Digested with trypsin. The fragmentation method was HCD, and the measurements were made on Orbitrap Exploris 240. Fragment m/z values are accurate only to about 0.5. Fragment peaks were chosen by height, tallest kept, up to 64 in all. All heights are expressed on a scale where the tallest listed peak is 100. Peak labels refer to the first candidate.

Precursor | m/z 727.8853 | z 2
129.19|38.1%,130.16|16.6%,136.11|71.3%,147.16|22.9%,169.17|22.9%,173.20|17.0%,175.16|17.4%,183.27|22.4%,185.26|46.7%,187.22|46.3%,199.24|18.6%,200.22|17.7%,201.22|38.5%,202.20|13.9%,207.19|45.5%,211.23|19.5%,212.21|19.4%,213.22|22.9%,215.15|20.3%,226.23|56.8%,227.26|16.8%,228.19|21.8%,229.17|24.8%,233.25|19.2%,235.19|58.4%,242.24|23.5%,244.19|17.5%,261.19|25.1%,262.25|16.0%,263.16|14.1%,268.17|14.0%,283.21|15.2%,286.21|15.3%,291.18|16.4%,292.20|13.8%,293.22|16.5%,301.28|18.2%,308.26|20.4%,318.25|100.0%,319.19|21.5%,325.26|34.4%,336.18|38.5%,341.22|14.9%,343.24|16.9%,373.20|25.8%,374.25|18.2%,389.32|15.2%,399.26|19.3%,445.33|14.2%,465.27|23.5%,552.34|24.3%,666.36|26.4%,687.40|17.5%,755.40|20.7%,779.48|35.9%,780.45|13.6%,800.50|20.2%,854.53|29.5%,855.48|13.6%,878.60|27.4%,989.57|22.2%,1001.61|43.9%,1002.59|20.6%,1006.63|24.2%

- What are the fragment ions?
    147.16 y1+ +K
  261.19 y2+ +N
  318.25 y3+ +G
  465.27 y4+ +F
  552.34 y5+ +S
  666.36 y6+ +N
  779.48 y7+ +I
  878.60 y8+ +V
  1006.63 y9+ +Q
  235.19 b2+ +YA
  336.18 b3+ +T
  129.19 y1-H2O+
  244.19 y2-NH3+
  989.57 y9-NH3+
  207.19 a2+
  308.26 a3+
  780.45 y7+ M+1

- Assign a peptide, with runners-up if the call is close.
  * YATIQVINSFGNK	near certain, 99%

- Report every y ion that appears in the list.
  y1, y2, y3, y4, y5, y6, y7, y8 and y9.

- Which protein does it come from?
  Nuclear pore complex protein Nup205 (411918, A0A7M7TFE8), residues 1387 to 1399.

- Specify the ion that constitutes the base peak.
  The ion y3+ accounts for m/z 318.25: the last 3 residues (GNK), charge 1+.